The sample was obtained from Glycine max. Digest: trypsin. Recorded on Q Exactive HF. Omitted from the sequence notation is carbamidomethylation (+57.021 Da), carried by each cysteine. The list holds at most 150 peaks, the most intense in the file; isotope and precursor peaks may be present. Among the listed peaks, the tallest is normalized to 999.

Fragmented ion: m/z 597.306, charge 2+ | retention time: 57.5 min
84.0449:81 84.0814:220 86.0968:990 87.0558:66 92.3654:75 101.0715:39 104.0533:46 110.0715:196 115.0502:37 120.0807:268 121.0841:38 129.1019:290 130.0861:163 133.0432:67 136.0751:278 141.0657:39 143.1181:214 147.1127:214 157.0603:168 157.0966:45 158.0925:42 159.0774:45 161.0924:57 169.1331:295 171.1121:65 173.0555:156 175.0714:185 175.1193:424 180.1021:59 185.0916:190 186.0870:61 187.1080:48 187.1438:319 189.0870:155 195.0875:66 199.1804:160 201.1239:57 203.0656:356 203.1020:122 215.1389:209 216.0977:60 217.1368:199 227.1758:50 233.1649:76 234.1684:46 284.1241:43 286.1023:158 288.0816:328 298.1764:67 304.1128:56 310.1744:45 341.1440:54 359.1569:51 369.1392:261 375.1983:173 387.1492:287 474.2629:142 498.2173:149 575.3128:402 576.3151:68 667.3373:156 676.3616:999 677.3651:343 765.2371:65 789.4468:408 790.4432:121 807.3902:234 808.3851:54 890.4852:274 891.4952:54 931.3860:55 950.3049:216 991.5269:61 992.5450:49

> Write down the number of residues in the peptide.
Residue count: 11.

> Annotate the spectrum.
676.3616 -> y_6 | 86.0968 -> imm. L/I | 175.1193 -> y_1 | 789.4468 -> y_7 | 575.3128 -> y_5 | 203.0656 -> b_2 | 677.3651 -> y_6 isotope | 187.1438 -> int. TL-CO | 387.1492 -> b_4-H2O | 890.4852 -> y_8 | 143.1181 -> int. VA-CO | 215.1389 -> int. TL | 185.0916 -> int. TT-H2O | 175.0714 -> a_2 | 375.1983 -> y_3 | 286.1023 -> b_3-H2O | 474.2629 -> y_4 | 203.1020 -> int. TT | 790.4432 -> y_7 isotope | 84.0449 -> imm. E-H2O | 576.3151 -> y_5 isotope | 171.1121 -> int. VA | 991.5269 -> y_9 | 201.1239 -> int. TV | 304.1128 -> b_3 | 891.4952 -> y_8 isotope | 158.0925 -> y_1-NH3

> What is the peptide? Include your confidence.
SDTTLTTVAER (very high, 99%)

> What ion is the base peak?
m/z 676.3616 corresponds to y_6, i.e. the last 6 residues (TTVAER), charge 1+.

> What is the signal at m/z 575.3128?
The ion observed at m/z 575.3128 is y_5. It represents the last 5 residues (TVAER), charge 1+.